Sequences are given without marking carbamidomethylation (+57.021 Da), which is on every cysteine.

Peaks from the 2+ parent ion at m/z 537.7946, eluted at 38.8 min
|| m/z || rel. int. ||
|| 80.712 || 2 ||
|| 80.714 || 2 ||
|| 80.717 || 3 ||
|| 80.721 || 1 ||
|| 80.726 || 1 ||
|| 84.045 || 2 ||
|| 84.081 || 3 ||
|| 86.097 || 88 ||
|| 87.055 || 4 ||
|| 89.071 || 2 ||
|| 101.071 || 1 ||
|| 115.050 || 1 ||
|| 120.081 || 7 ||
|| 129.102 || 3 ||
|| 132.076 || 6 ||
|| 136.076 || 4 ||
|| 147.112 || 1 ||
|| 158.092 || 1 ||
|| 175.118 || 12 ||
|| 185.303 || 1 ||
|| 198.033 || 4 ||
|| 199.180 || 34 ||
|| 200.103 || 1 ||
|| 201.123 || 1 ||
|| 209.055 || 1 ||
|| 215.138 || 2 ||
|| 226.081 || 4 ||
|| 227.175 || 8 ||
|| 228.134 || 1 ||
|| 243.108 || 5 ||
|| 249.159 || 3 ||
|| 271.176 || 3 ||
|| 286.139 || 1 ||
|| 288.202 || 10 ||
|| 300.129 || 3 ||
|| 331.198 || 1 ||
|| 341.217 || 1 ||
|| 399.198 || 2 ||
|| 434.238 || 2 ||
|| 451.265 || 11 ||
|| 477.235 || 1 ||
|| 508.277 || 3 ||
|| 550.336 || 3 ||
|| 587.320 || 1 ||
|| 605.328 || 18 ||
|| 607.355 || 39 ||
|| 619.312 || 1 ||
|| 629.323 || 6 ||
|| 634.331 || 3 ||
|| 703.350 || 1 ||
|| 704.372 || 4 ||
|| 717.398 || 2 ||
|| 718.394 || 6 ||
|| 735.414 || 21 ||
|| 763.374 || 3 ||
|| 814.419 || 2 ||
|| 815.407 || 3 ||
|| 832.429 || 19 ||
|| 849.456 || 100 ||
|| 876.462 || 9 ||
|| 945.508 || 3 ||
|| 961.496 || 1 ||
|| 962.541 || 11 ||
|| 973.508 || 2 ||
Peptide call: IDGALPPTYK 99%
Precursor mass error: -1.0 ppm
Cleavages seen: 5 of 9
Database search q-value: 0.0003
From protein: Transforming growth factor-beta-induced protein ig-h3 (A0A3Q0KT37)
Location: 211-220
Protein's organism: Schistosoma mansoni
Marked peaks: 86.097 immonium L/I, 605.328 y5, 136.076 immonium Y, 129.102 y1-H2O, 508.277 y4, 84.081 immonium K-NH3, 587.320 y5-H2O, 286.139 b3, 961.496 y9, 147.112 y1, 201.123 a2
Further peaks fit a co-eluting peptide: IINQGVYIR [z=2] - 175.118 y1, 227.175 b2, 288.202 y2, 341.217 b3, 451.265 y3, 550.336 y4, 607.355 y5, 735.414 y6, 849.456 y7, 962.541 y8

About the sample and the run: Organism(s): Schistosoma mansoni. Sample conditions: material: esophageal fragment of adult worm; time: adult, 45 days after mouse infection. The proteins were cleaved with trypsin. These spectra were measured on Q Exactive HF.